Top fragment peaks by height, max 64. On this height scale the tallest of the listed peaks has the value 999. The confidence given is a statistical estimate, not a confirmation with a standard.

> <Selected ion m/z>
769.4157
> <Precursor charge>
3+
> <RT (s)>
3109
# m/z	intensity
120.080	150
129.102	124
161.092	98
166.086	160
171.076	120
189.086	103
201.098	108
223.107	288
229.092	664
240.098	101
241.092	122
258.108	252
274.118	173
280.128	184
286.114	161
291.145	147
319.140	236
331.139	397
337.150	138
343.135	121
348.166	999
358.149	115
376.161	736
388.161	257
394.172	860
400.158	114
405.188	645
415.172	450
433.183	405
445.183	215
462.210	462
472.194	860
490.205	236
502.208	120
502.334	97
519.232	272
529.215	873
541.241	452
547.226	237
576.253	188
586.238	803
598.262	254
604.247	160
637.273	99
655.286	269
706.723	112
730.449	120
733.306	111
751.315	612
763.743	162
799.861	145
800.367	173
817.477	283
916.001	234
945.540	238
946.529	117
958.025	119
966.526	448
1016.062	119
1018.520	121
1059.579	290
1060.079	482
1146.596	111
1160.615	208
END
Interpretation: STSVTGSREIKSQQSEVTRIL - very high
Elemental formula: C95H168N30O36 | Bond coverage: 10 of 20 | Order not fixed by the main ion series: S1-T2, G6-I10, S12-Q13, E16-V17, T18-L21
Peak annotations: 502.33 is y4; 730.45 is y6 +EV; 817.48 is y7 +S; 945.54 is y8 +Q; 1160.62 is y10 +SQ; 916.00 is y16++; 966.53 is y17++ +T; 1016.06 is y18++ +V; 1059.58 is y19++ +S; 706.72 is y19+++; 189.09 is b2 +ST; 1018.52 is b10; 1146.60 is b11 +K; 958.03 is y17-NH3++; 171.08 is b2-H2O; 258.11 is b3-H2O; 161.09 is a2; 763.74 is parent-NH3+++; 1060.08 is y19++ 13C

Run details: The sample under study is from Homo sapiens. The sample was digested using chymotrypsin. The mass spectrometer used was Orbitrap Eclipse, with HCD as the fragmentation method.